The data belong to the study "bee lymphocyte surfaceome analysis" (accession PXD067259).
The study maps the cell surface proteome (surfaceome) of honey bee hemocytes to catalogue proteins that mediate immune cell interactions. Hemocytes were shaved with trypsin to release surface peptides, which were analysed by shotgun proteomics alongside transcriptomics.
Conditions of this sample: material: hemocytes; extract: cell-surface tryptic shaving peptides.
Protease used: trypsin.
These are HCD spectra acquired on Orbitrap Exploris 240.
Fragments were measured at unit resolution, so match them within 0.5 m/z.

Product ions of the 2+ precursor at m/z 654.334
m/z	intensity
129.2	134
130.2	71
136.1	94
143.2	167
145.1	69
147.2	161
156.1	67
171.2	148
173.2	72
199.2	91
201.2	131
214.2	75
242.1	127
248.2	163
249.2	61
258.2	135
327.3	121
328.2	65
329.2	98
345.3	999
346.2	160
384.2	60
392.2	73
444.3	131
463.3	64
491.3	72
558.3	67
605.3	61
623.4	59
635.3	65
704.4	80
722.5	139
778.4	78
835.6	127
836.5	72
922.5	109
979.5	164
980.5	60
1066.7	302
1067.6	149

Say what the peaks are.
129.2 b2; 136.1 Imm-Y; 147.2 y1; 214.2 a3; 242.1 b3; 248.2 y2; 327.3 y3-H2O; 329.2 b4; 345.3 y3; 444.3 y4; 558.3 y5; 704.4 y6-NH3; 778.4 y7; 835.6 y8; 922.5 y9; 979.5 y10; 980.5 y10 13C; 1066.7 y11; 1067.6 y11 13C

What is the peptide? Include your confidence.
AGISGSGGYNVPTK 0.99